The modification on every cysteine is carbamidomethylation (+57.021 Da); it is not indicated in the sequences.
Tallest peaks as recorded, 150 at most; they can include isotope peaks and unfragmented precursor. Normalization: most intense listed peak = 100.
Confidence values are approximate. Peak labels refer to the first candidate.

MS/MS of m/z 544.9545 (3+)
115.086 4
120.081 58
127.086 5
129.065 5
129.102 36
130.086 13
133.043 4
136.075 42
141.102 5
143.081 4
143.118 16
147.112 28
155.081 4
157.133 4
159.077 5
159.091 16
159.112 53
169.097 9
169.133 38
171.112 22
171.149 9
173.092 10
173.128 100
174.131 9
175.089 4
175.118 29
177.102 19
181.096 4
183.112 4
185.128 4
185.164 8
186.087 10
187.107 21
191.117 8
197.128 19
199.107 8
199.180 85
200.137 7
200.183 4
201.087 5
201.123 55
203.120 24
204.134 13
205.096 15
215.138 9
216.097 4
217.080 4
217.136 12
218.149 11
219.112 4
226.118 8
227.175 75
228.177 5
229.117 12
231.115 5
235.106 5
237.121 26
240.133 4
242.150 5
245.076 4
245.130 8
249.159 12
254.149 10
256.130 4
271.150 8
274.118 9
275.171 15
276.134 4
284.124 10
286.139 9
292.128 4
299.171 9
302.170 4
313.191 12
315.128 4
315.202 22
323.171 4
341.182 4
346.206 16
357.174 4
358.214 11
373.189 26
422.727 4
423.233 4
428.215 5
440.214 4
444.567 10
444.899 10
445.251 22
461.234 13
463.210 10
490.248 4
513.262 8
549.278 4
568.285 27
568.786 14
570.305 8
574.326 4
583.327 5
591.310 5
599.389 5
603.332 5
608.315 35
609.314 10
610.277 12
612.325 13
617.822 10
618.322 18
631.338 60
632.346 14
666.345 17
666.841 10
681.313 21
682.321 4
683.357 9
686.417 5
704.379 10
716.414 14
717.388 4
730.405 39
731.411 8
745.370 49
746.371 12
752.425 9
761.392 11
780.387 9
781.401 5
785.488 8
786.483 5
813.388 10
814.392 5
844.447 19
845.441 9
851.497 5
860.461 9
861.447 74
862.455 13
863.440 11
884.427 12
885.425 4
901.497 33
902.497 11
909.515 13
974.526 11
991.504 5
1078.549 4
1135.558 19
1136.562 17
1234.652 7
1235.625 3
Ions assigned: 175.118 = y1+, 445.251 = y4+, 608.315 = y5+, 745.370 = y6+, 373.189 = y6++, 844.447 = y7+, 422.727 = y7++, 991.504 = y8+, 1078.549 = y9+, 1135.558 = y10+, 568.285 = y10++, 1234.652 = y11+, 617.822 = y11++, 666.345 = y12++, 444.567 = y12+++, 201.123 = b2+, 302.170 = b3+, 183.112 = b2-H2O+, 173.128 = a2+, 254.149 = int(PVG), 274.118 = int(GSF-H2O), 292.128 = int(GSF), 341.182 = int(PVGS), 120.081 = imm F, 136.075 = imm Y, 174.131 = a2+ 13C, 423.233 = y7++ 13C, 444.899 = y12+++ 13C, 568.786 = y10++ 13C, 609.314 = y5+ 13C, 666.841 = y12++ 13C, 746.371 = y6+ 13C, 1136.562 = y10+ 13C
Putative peptide: SITPVGSFVHYGNVR
Confidence in the match: 0.99
Elemental formula: C74H113N21O21; Monoisotopic mass: 1631.8420 Da; Matched intensity: 31%; Bond coverage: 11 of 14; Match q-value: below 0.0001; Protein: Ribosomal protein L3 (PANT1444_LOCUS20510, A0A7S0NGC1); Precursor neutral mass: 1631.842 Da; Residues whose order the peaks leave open: S1-I2, G12-V14

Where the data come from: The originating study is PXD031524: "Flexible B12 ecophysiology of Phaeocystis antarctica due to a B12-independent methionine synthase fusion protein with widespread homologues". The sample analysed here came from Phaeocystis antarctica. The sample was digested using trypsin. Spectra from Q Exactive.